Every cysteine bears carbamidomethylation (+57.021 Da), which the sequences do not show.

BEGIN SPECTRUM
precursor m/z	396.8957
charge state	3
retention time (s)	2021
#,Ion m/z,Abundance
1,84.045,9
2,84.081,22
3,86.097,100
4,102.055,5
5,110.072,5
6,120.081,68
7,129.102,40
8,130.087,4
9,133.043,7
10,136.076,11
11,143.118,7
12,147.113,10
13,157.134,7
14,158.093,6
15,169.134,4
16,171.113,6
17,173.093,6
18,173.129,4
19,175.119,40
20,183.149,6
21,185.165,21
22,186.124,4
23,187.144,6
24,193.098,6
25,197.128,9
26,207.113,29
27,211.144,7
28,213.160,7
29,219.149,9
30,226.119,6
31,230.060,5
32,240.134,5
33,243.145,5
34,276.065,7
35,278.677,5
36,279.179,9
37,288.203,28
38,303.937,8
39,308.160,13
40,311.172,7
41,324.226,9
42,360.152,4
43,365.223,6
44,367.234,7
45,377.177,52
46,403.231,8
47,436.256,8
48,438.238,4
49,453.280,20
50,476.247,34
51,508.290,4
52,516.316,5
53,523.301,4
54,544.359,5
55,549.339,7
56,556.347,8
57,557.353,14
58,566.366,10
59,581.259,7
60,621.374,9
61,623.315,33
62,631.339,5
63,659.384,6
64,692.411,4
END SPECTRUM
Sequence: NKPIIFVSDR 0.99
Modifications: none
Error: -0.8 ppm
Explained intensity: 52%
Bond coverage: 6 of 9
Species: Mus musculus
Precursor neutral mass: 1187.665 Da
Assignments: 84.081 is K-NH3 immonium, 86.097 is L/I immonium, 120.081 is F immonium, 158.093 is y1-NH3, 175.119 is y1, 183.149 is int. PI-CO, 211.144 is int. PI, 226.119 is b2-NH3, 243.145 is b2, 324.226 is int. PII, 360.152 is y3-NH3, 377.177 is y3, 436.256 is b4-NH3, 453.280 is b4, 476.247 is y4, 549.339 is b5-NH3, 566.366 is b5, 623.315 is y5

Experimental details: Taxonomy: Mus musculus. Peptides were produced with trypsin as the protease. Fragmentation: HCD; instrument: Q Exactive HF.